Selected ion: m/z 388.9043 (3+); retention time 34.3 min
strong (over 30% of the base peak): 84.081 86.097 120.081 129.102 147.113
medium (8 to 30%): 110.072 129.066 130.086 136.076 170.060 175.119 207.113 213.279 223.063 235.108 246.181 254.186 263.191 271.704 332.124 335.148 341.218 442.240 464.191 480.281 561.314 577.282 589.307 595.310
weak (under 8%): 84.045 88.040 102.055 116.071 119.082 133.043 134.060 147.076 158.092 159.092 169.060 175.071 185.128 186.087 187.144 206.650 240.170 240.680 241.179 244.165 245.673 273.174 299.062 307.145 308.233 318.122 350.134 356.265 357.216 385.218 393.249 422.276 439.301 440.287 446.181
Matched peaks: {"y1": 147.113, "y2": 246.181, "y3": 393.249, "y4": 480.281, "y5": 595.310, "b2^2+": 129.102, "b3": 356.265, "y1-NH3": 130.086, "b2-NH3": 240.170, "b4-H2O": 439.301, "b4-NH3": 440.287, "int(SF-CO)": 207.113, "int(SF)": 235.108, "int(DSF-H2O)": 332.124, "int(DSF)": 350.134, "immonium K-NH3": 84.081, "immonium L/I": 86.097, "immonium D": 88.040, "immonium F": 120.081}
Matches: {"KKVTLDSFVK": "99%"}
Calculated mass: 1163.6914 Da
Precursor mass error: -0.3 ppm
Share of listed intensity explained: 57%
Bonds covered: 7 of 9
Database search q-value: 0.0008
Source protein: Uncharacterized protein (DPMN_108189, A0A9D4QKP6)
Organism: Dreissena polymorpha
Measured neutral mass: 1163.691 Da

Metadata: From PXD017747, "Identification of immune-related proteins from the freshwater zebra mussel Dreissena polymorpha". The sample was obtained from Dreissena polymorpha. Digestion of the proteins employed trypsin. The mass spectrometer was Q Exactive HF.